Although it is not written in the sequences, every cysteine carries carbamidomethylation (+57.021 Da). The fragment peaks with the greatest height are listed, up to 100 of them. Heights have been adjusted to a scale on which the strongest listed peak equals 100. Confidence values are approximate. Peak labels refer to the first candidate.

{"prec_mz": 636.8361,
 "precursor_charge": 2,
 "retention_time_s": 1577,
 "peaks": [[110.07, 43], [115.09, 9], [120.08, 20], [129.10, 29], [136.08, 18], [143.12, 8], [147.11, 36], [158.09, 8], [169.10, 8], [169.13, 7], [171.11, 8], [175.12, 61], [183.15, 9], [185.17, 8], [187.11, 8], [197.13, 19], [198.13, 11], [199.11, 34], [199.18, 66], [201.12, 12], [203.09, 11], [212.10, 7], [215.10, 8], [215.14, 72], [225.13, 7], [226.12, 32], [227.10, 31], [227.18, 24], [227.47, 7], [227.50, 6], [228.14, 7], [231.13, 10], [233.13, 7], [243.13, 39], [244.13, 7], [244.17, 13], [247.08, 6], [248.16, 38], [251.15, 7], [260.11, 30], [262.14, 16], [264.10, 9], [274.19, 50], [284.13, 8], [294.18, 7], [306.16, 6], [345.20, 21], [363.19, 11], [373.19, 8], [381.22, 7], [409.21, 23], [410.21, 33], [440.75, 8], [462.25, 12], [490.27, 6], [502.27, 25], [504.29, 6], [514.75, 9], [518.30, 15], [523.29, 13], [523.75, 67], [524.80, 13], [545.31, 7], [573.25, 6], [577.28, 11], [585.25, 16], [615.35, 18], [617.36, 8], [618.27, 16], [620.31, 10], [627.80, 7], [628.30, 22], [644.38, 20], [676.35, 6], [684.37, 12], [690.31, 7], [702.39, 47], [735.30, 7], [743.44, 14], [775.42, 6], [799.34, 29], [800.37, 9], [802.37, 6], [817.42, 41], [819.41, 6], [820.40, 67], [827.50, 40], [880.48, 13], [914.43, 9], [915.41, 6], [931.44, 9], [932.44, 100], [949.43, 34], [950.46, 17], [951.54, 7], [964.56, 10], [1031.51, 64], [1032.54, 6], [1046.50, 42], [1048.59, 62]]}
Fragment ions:
y1 +K: 147.11
y2 +T: 248.16
y3 +D: 363.19
y4 +V: 462.25
y5 +D: 577.28
y6 +V: 676.35
y8 +GS: 820.40
y9 +E: 949.43
y10 +P: 1046.50
y10^2: 523.75
b2 +LL: 227.18
y1-H2O: 129.10
y7-H2O^2: 373.19
y9-H2O: 931.44
y10-H2O^2: 514.75
a2: 199.18
Ranked matches:
1) LLPEGSVDVDTK (secure, 99%)
PTMs: none; Theoretical neutral mass: 1271.6609 Da; Error: -2.6 ppm; Bond coverage: 9 of 11; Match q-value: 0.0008; Species: Bos taurus

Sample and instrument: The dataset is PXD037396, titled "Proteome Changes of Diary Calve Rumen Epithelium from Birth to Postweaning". The material is from Bos taurus. The protease here was trypsin. MS instrument: Q Exactive HF | fragmentation: HCD.